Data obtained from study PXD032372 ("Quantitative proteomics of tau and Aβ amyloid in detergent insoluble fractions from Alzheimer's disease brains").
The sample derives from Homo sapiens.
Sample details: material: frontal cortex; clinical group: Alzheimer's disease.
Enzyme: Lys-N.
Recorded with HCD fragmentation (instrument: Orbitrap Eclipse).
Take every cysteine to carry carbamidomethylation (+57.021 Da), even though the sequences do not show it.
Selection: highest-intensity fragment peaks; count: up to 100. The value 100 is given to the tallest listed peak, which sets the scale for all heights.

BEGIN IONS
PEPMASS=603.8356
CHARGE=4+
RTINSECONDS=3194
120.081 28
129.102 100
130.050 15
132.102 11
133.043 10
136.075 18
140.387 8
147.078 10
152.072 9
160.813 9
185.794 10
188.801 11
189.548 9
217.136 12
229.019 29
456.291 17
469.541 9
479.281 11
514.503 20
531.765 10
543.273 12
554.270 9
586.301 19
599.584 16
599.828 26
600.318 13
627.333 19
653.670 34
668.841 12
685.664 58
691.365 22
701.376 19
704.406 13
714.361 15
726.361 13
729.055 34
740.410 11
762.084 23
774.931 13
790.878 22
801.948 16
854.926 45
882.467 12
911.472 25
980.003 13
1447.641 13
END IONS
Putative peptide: KVILHLKEDQTEYLEERRI 0.99
Modifications: none
Theoretical neutral mass: 2411.3173 Da
Mass error: -1.6 ppm
Explained intensity: 33%
Backbone bonds with an ion: 10 of 18
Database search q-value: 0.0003
Protein's organism: Homo sapiens
Order not fixed by the main ion series: Q10-R18
Peak identities:
- y1, 132.102
- Imm-Y, 136.075
- prec-NH3++++, 599.584
- y15+++, 653.670
- y10++, 668.841
- y16+++, 691.365
- y11++, 726.361
- y17+++, 729.055
- y18+++, 762.084
- y12++, 790.878
- y13++, 854.926
- y14++, 911.472
- y15++, 980.003